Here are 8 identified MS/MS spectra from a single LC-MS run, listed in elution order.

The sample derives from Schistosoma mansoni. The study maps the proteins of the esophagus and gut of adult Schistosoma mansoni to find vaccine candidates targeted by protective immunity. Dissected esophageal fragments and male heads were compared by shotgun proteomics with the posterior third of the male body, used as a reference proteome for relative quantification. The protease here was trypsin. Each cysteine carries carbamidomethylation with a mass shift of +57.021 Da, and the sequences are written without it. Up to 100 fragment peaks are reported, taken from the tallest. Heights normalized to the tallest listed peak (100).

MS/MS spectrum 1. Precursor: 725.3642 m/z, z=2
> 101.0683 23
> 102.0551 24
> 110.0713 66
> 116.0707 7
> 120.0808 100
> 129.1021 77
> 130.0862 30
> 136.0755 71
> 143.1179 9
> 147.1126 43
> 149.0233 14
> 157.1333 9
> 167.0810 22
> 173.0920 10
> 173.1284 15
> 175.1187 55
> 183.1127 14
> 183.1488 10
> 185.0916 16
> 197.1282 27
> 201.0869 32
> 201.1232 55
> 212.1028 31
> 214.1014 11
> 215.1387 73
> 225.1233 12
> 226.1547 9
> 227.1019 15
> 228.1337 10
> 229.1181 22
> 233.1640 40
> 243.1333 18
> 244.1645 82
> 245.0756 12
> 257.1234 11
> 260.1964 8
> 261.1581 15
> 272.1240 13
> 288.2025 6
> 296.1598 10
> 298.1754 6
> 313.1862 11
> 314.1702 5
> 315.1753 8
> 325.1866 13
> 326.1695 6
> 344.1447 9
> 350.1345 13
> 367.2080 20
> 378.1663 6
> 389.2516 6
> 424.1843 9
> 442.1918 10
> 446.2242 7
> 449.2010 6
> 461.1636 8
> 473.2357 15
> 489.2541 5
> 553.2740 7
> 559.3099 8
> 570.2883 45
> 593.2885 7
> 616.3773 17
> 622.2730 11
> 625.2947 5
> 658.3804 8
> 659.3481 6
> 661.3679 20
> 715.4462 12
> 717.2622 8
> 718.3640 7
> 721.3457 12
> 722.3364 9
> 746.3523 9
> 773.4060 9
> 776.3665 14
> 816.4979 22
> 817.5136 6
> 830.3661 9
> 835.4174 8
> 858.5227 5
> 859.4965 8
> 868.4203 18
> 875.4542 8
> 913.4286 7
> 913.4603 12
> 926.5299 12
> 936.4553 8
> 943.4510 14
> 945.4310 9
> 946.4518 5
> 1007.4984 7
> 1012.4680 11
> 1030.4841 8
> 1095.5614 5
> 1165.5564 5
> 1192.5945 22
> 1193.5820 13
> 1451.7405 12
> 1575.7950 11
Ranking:
#1 EIAEAYDVLSDPK (strong, 90%)
Explained peaks: 102.06 a1, 129.10 y1-H2O, 130.09 y1-NH3, 136.08 immonium Y, 147.11 y1, 215.14 a2, 225.12 b2-H2O, 226.15 y2-H2O, 243.13 b2, 244.16 y2, 272.12 int AEA, 296.16 b3-H2O, 314.17 b3, 350.13 int AYD, 378.17 int YDV, 446.22 y4, 449.20 int AYDV, 559.31 y5, 658.38 y6, 773.41 y7, 936.46 y8, 1007.50 y9

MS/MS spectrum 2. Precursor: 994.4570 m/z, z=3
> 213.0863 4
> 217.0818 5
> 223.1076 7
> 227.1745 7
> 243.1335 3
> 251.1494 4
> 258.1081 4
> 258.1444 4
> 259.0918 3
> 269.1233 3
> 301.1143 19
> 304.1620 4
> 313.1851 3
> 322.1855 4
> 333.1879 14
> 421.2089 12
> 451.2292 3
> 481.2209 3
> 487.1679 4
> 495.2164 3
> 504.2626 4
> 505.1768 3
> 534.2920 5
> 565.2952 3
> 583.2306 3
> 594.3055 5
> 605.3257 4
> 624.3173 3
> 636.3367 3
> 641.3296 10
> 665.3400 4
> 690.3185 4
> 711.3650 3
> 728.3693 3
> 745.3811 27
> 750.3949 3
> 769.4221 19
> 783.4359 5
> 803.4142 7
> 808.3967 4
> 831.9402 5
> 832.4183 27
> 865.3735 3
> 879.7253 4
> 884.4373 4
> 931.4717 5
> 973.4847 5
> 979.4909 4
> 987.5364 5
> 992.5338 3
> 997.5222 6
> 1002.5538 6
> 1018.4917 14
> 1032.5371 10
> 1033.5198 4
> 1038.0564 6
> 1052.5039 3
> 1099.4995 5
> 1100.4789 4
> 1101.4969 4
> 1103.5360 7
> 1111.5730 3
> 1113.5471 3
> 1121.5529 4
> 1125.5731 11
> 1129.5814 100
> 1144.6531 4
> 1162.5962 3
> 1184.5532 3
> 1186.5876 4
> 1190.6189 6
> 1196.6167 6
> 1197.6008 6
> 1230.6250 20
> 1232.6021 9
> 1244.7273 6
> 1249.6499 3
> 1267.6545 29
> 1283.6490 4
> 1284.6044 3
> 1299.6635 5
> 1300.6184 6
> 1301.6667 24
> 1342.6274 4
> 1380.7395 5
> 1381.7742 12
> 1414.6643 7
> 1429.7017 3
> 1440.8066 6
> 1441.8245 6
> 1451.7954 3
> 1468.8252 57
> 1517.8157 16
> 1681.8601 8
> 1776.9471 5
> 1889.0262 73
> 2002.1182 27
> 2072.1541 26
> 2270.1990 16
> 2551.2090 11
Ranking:
#1 NADMSEEMQEDAIHIAAGAIDKHDLEK (strong, 90%)
Explained peaks: 258.14 y2-H2O, 301.11 b3, 504.26 y4, 641.33 y5, 750.39 y14-H2O++, 769.42 y6, 884.44 y7, 973.48 y18++, 997.52 y8, 1125.57 y10, 1196.62 y11, 1249.65 y12-H2O, 1267.65 y12, 1380.74 y13, 1517.82 y14

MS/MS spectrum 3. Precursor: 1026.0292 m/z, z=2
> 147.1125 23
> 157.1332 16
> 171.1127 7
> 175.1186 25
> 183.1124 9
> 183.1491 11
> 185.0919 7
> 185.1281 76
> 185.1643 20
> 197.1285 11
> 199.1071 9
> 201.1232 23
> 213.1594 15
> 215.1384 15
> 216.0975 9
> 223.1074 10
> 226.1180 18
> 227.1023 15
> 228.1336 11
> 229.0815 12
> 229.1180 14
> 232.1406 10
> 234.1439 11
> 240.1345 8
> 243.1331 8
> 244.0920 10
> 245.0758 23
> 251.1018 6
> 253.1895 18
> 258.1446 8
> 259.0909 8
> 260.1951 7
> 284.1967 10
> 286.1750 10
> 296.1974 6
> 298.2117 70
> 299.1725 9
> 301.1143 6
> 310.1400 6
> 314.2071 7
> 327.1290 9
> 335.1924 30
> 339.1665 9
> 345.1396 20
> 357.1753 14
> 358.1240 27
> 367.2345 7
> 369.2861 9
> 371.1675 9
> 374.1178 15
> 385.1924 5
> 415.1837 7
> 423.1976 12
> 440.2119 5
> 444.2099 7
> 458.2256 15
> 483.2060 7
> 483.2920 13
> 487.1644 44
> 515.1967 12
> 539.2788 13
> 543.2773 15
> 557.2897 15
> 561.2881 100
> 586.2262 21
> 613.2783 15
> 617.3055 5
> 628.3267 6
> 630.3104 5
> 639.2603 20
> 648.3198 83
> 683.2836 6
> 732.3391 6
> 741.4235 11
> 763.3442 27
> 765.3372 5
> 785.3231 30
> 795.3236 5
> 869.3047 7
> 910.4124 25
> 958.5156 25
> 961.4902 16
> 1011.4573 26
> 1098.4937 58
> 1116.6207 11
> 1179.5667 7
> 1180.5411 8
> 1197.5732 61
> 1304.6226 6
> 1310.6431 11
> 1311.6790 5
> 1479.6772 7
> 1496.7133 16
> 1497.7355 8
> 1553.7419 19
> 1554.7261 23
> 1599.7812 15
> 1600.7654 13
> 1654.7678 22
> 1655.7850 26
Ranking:
#1 LALVTGGEIVSTFDSPETSK (very strong, 99%)
Explained peaks: 147.11 y1, 157.13 a2, 183.11 int VT-H2O, 185.09 int SP, 185.13 b2, 185.16 int LV-CO, 199.11 int PE-CO, 201.12 int VT, 213.16 int LV, 215.14 int EI-CO, 216.10 int TGG, 227.10 int PE, 234.14 y2, 240.13 int VTG-H2O, 243.13 int EI, 244.09 int GGE, 258.14 int VTG, 284.20 int ALV, 296.20 int LVT-H2O, 298.21 b3, 314.21 int LVT, 335.19 y3, 345.14 int TGGE, 357.18 int GGEI, 415.18 int SPET, 543.28 y5-H2O, 561.29 y5, 630.31 y6-H2O, 648.32 y6, 763.34 y7, 910.41 y8, 1011.46 y9, 1098.49 y10, 1180.54 y11-NH3, 1197.57 y11, 1310.64 y12, 1479.68 y14-NH3, 1496.71 y14, 1553.74 y15, 1654.77 y16, 1655.79 y16 isotope

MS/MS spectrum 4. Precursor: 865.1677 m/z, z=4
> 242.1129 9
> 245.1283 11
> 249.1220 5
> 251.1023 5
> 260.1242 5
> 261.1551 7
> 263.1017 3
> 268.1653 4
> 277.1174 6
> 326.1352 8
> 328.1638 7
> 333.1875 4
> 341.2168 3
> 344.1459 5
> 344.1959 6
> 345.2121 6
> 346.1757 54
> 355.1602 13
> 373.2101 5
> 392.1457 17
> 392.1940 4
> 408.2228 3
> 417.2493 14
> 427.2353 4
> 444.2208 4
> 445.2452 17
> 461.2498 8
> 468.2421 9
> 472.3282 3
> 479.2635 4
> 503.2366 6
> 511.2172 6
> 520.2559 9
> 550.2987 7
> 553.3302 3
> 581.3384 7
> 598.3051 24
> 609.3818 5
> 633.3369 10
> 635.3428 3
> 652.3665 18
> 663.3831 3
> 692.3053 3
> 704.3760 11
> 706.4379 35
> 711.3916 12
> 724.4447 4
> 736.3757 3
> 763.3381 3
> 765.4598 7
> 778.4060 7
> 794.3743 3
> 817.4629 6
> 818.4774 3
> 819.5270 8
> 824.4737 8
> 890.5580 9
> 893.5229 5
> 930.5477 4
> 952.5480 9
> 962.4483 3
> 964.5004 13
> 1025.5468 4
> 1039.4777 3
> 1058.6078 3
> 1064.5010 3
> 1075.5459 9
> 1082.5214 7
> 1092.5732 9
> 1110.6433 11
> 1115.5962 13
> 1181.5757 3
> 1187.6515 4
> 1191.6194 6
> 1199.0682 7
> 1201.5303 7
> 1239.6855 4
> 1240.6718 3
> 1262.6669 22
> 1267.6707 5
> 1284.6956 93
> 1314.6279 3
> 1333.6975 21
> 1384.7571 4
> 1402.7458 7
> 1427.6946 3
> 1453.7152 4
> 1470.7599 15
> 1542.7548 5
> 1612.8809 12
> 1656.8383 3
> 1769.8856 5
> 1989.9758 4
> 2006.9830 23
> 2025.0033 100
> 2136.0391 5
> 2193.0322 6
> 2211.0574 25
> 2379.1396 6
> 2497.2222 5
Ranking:
#1 EVDYSTGPIVWGEPGTNGQHAFYQLIHQGTR (very strong, 99%)
Explained peaks: 268.17 int GPI, 326.14 b3-H2O, 333.19 y3, 344.15 b3, 444.22 y4-NH3, 461.25 y4, 598.31 y5, 711.39 y6, 824.47 y7, 962.45 b9, 1115.60 y9, 1199.07 y21++, 1262.67 y10, 1333.70 y11, 1470.76 y12, 1769.89 y15, 2006.98 y18-H2O, 2025.00 y18, 2136.04 y19-H2O, 2211.06 y20, 2379.14 y21-H2O

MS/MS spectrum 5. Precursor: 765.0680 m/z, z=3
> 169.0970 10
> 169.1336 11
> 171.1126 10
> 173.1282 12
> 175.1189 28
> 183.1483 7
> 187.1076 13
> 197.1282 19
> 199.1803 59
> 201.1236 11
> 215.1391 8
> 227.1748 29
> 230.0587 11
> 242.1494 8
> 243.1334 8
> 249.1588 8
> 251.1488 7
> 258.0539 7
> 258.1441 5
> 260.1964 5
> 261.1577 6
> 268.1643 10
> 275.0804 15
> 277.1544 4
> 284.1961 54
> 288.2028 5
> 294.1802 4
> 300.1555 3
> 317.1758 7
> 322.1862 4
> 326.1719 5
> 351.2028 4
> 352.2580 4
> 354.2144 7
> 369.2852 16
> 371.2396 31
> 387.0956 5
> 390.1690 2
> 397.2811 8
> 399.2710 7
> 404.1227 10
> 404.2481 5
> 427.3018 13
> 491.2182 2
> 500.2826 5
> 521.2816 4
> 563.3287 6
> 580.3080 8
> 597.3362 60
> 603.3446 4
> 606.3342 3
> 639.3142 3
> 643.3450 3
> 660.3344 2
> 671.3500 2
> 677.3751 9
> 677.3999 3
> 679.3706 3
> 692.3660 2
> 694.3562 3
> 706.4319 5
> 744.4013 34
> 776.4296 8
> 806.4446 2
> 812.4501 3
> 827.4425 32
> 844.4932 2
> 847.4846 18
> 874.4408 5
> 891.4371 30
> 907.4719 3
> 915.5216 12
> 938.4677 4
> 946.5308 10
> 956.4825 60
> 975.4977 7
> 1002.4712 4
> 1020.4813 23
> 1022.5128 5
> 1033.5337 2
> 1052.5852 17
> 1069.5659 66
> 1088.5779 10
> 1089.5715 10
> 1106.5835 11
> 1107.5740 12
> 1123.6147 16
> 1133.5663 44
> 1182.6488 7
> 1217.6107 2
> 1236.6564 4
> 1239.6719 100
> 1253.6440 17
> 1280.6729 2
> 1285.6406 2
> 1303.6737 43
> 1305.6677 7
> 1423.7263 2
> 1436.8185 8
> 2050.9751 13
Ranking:
#1 CNEPAVWSLLAHAQLAQGSIK (strong, 90%)
Explained peaks: 258.05 b2-NH3, 258.14 y5-NH3++, 260.20 y2, 275.08 b2, 387.10 b3-NH3, 404.12 b3, 404.25 y4, 603.34 y6, 844.49 y8, 915.52 y9, 1052.59 y10, 1106.58 y11-NH3, 1123.61 y11, 1436.82 y14

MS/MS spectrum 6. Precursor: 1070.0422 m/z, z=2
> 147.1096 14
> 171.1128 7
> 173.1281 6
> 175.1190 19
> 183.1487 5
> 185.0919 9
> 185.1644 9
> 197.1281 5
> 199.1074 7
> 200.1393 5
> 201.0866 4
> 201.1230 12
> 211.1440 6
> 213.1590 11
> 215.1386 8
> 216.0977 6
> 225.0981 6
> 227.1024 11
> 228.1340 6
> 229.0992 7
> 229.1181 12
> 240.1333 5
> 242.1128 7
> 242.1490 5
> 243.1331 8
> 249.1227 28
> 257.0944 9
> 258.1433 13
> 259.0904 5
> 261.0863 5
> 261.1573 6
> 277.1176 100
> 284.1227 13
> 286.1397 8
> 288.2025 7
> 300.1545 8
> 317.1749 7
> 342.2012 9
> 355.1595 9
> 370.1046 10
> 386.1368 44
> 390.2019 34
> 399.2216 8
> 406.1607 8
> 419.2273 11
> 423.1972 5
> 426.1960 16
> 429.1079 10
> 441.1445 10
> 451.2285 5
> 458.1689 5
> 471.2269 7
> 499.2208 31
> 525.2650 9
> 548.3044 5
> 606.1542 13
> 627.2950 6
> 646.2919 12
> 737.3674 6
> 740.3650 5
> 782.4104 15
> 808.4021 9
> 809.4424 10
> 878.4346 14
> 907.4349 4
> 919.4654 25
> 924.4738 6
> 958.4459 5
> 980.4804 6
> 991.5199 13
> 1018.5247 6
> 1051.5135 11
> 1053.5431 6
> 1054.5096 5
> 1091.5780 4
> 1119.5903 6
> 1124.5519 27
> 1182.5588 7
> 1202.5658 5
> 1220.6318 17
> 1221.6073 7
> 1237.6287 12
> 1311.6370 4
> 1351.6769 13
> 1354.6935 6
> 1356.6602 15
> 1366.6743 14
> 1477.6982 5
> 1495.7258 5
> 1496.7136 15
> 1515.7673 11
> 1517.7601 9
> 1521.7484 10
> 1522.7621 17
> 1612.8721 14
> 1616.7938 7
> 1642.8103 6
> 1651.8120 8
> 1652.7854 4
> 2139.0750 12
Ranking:
#1 FEIVEGLMTTVHSFTATQK (very strong, 99%)
Explained peaks: 249.12 a2, 258.14 y2-NH3, 277.12 b2, 286.14 int VEG, 300.15 int EGL, 342.20 int EIV, 390.20 b3, 548.30 y5, 782.41 y7, 919.47 b8, 1018.52 y9, 1119.59 y10, 1220.63 b11, 1351.68 y12, 1521.75 y14, 1522.76 y14 isotope, 2139.08 precursor

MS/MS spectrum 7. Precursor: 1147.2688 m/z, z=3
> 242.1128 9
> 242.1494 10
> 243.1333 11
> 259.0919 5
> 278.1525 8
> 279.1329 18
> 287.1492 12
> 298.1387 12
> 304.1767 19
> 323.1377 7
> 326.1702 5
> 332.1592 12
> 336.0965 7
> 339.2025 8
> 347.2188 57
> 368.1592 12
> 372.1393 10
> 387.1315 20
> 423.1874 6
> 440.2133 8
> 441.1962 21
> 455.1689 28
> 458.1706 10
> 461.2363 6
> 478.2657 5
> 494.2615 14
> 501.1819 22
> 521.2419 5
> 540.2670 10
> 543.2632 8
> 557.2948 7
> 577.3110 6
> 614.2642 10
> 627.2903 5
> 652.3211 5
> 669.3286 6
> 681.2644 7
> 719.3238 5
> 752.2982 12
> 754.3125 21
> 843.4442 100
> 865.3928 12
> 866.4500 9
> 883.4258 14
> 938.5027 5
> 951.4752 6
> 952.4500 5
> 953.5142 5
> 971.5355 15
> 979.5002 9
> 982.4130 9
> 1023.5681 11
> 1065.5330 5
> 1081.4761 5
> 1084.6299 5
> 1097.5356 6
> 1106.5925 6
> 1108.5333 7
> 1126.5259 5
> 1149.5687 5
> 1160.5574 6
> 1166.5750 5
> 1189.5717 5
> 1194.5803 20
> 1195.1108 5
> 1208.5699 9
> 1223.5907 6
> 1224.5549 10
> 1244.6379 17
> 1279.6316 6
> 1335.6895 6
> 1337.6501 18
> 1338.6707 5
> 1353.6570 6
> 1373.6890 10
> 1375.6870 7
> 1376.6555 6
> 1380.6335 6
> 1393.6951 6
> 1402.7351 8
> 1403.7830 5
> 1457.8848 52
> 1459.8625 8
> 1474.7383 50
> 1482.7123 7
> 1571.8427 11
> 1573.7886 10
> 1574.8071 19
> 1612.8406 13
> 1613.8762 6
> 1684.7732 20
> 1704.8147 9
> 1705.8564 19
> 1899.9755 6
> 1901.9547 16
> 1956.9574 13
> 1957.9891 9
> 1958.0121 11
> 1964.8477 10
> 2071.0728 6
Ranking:
#1 QITDVVNIGIGGSDLGPVMVTECLKPYASHIR (strong, 90%)
Explained peaks: 242.15 b2, 326.17 b3-NH3, 332.16 int PYA, 440.21 b4-H2O, 441.20 b4-NH3, 540.27 b5-NH3, 557.29 b5, 669.33 int PYASHI, 843.44 y7, 866.45 b8-NH3, 953.51 y8-H2O, 971.54 y8, 979.50 y17++, 1084.63 y9, 1244.64 y10, 1335.69 y25++, 1338.67 b26-H2O++, 1373.69 y11, 1474.74 y12, 1573.79 y13, 1957.99 y17, 2071.07 y18

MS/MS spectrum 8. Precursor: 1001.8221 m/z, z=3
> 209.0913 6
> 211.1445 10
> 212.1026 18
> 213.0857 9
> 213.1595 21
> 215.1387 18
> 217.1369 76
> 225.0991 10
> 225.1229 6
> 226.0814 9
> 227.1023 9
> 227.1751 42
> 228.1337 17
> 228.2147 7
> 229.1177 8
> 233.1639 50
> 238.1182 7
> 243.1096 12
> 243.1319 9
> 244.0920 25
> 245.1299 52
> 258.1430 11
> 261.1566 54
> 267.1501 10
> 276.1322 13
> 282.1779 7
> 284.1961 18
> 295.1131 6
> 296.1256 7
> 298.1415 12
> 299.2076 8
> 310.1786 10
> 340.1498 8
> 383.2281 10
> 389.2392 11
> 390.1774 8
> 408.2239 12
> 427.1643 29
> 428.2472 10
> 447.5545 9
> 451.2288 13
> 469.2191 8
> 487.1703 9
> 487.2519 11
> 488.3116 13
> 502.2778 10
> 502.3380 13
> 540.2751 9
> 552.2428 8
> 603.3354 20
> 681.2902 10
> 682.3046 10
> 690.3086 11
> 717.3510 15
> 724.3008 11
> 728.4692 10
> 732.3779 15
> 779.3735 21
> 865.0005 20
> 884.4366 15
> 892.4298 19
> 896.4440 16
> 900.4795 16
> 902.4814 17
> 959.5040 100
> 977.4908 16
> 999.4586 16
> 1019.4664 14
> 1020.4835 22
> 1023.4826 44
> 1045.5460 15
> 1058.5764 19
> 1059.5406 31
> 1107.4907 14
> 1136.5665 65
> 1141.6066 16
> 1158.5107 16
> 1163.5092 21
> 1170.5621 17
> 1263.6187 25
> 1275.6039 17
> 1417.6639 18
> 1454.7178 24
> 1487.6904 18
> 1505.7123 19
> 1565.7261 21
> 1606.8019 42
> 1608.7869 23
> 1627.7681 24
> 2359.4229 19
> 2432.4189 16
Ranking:
#1 MIINGELDHIPEAAFFM[Oxidation]VGGIEDVLEK (strong, 90%)
Explained peaks: 217.14 a2, 228.13 int GGI, 245.13 b2, 258.14 y2-H2O, 298.14 int PEA, 389.24 y3, 488.31 y4, 603.34 y5, 717.35 b13++, 732.38 y6, 902.48 y8, 959.50 y9, 1023.48 b9, 1058.58 y10, 1059.54 y19++, 1136.57 b10, 1141.61 y11-CH4SO, 1487.69 b14-NH3